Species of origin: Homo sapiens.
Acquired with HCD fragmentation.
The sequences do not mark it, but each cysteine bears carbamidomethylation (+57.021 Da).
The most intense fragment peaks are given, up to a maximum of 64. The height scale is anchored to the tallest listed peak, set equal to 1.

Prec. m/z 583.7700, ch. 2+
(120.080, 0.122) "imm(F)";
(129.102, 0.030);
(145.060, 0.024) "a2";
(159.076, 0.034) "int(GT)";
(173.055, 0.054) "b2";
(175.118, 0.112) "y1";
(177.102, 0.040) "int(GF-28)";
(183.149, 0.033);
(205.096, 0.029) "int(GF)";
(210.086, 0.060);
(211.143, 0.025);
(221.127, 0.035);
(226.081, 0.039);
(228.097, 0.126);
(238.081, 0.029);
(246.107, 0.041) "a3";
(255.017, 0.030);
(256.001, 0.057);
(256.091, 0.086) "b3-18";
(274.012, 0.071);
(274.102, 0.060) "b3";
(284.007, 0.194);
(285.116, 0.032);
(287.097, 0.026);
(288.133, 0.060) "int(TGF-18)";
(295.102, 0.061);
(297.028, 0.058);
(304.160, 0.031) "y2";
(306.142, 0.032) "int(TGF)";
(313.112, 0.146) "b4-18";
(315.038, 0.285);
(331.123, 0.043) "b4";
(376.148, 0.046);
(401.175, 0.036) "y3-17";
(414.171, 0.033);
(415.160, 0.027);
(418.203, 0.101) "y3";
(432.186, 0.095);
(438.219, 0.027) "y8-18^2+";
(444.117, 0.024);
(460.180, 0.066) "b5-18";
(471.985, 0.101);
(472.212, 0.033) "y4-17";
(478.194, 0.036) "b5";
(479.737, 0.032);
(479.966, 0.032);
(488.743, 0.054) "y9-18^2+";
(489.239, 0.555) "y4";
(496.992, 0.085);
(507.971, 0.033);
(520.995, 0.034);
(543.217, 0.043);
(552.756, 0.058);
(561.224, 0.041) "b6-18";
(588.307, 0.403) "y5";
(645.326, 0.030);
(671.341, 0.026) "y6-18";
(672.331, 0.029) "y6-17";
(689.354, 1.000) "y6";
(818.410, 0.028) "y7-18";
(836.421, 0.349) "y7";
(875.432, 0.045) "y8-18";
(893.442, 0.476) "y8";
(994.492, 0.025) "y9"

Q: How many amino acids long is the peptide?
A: It has 11 residues.

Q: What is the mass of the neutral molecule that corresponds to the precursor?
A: By the relation M = (m/z − 1.00728) × 2, M is 1165.525 Da.

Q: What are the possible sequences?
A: {"DGTGFTVANER": 0.99}

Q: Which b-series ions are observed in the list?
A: b2, b3, b4 and b5.

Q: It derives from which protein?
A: Protein Wnt-2 (WNT2, P09544), residues 249 to 259.